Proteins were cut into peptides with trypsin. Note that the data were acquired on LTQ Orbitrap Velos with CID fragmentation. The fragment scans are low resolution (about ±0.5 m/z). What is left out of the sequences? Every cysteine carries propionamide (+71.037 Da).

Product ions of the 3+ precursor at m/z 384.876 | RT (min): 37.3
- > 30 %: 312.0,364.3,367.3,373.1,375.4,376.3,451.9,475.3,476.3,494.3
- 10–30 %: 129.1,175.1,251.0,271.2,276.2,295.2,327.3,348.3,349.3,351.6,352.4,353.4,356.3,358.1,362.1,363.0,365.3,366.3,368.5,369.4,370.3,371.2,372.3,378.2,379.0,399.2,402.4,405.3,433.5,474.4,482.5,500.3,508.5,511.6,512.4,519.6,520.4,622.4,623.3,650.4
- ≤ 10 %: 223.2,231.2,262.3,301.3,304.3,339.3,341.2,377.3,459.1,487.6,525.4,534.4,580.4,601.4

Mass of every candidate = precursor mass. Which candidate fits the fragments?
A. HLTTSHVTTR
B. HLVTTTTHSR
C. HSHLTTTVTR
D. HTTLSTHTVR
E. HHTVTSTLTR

Candidate B. Count the b and y ions that match: 9 for A, 14 for B, 8 for C, 4 for D and 6 for E.

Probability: 99%
Marked peaks: [(175.1, "y1"), (262.3, "y2"), (399.2, "y3"), (500.3, "y4"), (601.4, "y5"), (301.3, "y5^2"), (402.4, "y7^2"), (451.9, "y8^2"), (508.5, "y9^2"), (223.2, "a2")]